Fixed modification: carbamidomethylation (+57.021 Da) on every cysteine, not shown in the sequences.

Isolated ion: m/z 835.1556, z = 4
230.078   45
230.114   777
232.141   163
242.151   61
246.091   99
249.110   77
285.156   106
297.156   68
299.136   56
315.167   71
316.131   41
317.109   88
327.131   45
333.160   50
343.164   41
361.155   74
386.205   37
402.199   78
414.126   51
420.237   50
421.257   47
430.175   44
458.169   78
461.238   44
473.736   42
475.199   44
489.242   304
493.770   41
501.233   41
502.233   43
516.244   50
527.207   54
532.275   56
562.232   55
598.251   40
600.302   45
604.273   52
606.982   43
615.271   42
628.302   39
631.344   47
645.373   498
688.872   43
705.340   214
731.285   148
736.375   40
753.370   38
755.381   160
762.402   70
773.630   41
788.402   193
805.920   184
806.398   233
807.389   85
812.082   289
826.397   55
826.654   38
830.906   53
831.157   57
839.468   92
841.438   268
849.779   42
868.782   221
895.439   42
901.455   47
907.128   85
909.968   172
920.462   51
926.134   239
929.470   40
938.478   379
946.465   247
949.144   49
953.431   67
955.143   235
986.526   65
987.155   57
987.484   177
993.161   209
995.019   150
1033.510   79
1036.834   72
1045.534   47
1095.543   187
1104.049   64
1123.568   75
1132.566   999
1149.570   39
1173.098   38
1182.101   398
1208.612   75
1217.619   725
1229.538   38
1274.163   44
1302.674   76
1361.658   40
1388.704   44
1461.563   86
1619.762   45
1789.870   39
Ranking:
1. TGAMNSGDGIAVGW[Dioxidation]LGHASFKDQEGRELFVR [probable]
Mods: dioxidation on W14
Chemical formula: C144H221N43O47S
Theoretical neutral mass: 3336.5946 Da
Precursor error: -0.4 ppm
Cleavages seen: 19 of 30
Protein's organism: Chlamydomonas reinhardtii
Neutral mass: 3336.593 Da
Order taken from the database: T1-A3, K21-L28, F29-R31
Fragment matches: [(230.078, "GDG internal"), (230.114, "b3"), (242.151, "GIA internal"), (246.091, "MN internal"), (317.109, "SGDG internal"), (333.160, "a4"), (343.164, "GDGI internal"), (361.155, "b4"), (421.257, "y3"), (458.169, "b5-NH3"), (475.199, "b5"), (501.233, "KDQE internal"), (562.232, "b6"), (606.982, "y15^3"), (645.373, "y5-H2O"), (688.872, "y11^2"), (736.375, "y18^3"), (755.381, "y19^3"), (762.402, "y12^2"), (788.402, "y20^3"), (805.920, "y13^2"), (812.082, "y21^3"), (830.906, "parent-NH3^4"), (831.157, "parent-NH3^4 iso1"), (841.438, "y14^2"), (849.779, "y22^3"), (868.782, "y23^3"), (901.455, "y15-NH3^2"), (907.128, "y24^3"), (909.968, "y15^2"), (926.134, "y25^3"), (929.470, "y16-H2O^2"), (938.478, "y16^2"), (955.143, "y26^3"), (993.161, "y27^3"), (995.019, "y17^2"), (1036.834, "y28^3"), (1095.543, "y18-NH3^2"), (1104.049, "y18^2"), (1123.568, "y19-H2O^2"), (1132.566, "y19^2"), (1173.098, "y20-H2O^2"), (1182.101, "y20^2"), (1208.612, "y21-H2O^2"), (1217.619, "y21^2"), (1274.163, "y22^2"), (1302.674, "y23^2"), (1388.704, "y25^2")]

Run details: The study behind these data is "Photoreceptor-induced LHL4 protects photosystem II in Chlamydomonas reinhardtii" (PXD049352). The sample was taken from Chlamydomonas reinhardtii. The study examines how the LHC-like protein LHL4, induced by UV-B and blue light photoreceptor signalling in Chlamydomonas reinhardtii, protects photosystem II under light stress. Crosslinking mass spectrometry was applied to LHL4-containing blue native gel bands from thylakoids to map its interaction with monomeric photosystem II core complexes. Digestion enzyme: trypsin. MS instrument: Orbitrap Exploris 480.